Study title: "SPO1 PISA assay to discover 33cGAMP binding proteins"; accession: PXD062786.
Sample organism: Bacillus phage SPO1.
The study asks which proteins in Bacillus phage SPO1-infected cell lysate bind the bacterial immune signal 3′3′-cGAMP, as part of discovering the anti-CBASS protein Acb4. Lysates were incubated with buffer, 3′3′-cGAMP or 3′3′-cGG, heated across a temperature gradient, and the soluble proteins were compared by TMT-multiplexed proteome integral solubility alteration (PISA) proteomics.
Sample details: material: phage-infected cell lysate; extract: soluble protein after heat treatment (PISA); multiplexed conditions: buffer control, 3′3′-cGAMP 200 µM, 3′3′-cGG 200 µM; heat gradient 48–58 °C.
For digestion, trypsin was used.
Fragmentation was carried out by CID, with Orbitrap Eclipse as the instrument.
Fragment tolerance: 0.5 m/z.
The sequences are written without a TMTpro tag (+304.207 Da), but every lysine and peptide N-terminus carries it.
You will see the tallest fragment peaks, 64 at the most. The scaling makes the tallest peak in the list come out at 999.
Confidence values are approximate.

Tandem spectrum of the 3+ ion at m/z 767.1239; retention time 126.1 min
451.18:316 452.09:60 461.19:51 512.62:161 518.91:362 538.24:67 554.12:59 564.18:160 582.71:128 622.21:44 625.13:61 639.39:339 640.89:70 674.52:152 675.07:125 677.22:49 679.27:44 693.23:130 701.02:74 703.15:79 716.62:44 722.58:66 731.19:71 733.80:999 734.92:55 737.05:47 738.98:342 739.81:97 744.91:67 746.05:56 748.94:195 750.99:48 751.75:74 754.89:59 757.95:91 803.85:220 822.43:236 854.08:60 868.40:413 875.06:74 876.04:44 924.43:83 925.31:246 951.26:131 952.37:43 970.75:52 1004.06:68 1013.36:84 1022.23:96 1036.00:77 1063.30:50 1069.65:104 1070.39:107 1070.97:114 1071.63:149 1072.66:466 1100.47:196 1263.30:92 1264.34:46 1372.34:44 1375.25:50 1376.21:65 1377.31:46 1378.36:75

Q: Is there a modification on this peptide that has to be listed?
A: None.

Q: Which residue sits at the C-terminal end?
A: Lysine (K)

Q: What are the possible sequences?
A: {"KLADAGLAEEELK": 0.99}

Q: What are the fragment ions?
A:
| m/z | ion |
|---|---|
| 451.18 | y1 |
| 452.09 | y1 13C |
| 461.19 | b3²⁺ |
| 518.91 | b4²⁺ |
| 554.12 | b5²⁺ |
| 564.18 | y2 |
| 582.71 | b6²⁺ |
| 639.39 | b7²⁺ |
| 674.52 | b8²⁺ |
| 693.23 | y3 |
| 738.98 | b9²⁺ |
| 803.85 | b10²⁺ |
| 822.43 | y4 or a2 |
| 868.40 | b11²⁺ |
| 925.31 | b12²⁺ |
| 951.26 | y5 |
| 952.37 | y5 13C |
| 1022.23 | y6 |
| 1263.30 | y9 |
| 1264.34 | y9 13C |

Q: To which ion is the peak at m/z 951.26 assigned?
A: It is y5 at m/z 951.26: the last 5 residues (EEELK), charge 1+.

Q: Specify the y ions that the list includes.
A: y1, y2, y3, y5, y6 and y9.

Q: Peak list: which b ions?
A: b3, b4, b5, b6, b7, b8, b9, b10, b11 and b12.